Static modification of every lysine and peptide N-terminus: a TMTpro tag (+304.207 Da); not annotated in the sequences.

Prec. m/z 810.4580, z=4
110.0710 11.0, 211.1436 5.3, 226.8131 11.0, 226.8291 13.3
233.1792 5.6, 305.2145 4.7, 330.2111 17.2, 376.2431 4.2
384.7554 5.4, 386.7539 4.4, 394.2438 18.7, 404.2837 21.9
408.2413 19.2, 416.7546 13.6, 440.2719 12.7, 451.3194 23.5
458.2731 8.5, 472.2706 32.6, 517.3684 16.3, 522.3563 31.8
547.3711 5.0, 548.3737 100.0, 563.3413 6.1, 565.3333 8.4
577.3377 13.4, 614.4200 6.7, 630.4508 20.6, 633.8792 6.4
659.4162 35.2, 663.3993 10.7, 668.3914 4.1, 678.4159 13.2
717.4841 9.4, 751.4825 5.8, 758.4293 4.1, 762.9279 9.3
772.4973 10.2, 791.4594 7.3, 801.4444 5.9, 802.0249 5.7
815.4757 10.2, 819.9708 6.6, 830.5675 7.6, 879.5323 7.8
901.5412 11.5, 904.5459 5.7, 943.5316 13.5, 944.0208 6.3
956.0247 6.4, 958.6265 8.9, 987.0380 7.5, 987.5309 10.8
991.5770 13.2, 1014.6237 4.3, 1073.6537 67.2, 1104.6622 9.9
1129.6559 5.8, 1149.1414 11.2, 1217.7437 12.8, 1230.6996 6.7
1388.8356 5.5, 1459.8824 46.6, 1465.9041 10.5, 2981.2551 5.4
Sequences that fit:
1. IM[Oxidation]IHQPLLSGGGLSGQVTDIEIHAK: secure
PTMs: oxidation on M2
Theoretical neutral mass: 3237.8041 Da
Explained intensity: 39%
Cleavages seen: 16 of 24
Protein: ATP-dependent Clp protease proteolytic subunit (clpP, Q6MH11)
Protein positions: 131-155
Order not fixed by the main ion series: I1-M2, P6-L7, S9-G12, S14-V17
Marked peaks:
  451.3194 y1
  522.3563 y2
  659.4162 y3
  330.2111 y3 2+
  772.4973 y4
  386.7539 y4 2+
  901.5412 y5
  1014.6237 y6
  1129.6559 y7
  1230.6996 y8
  801.4444 y12 2+
  987.0380 y17 2+
  565.3333 b2
  678.4159 b3
  815.4757 b4
  408.2413 b4 2+
  943.5316 b5
  472.2706 b5 2+
  577.3377 b7 2+
  633.8792 b8 2+
  762.9279 b12 2+
  614.4200 b3-CH4SO
  751.4825 b4-CH4SO
  879.5323 b5-CH4SO
  668.3914 b9-H2O 2+
  110.0710 Imm-H
  305.2145 cleaved tag
  987.5309 y17 2+ M+1
Likely also present: VLLSLQDPK, 2+, precursor 811.02. Ions: b2 517.3684, y2 548.3737, b3 630.4508, y3 663.3993, b4 717.4841, y4 791.4594, b5 830.5675, y5 904.5459, b6 958.6265, y6 991.5770, b7 1073.6537, y7 1104.6622, y8 1217.7437

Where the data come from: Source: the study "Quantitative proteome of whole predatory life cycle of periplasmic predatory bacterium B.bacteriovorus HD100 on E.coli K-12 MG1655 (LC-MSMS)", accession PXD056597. The material is from Bdellovibrio bacteriovorus HD100. Conditions of this sample: strain: HD100 and K-12 MG1655; material: cell pellet; genotype: wild type; medium: Ca/HEPES buffer. Peptides were generated by digestion with trypsin. Measurements were performed with Orbitrap Fusion Lumos as the instrument.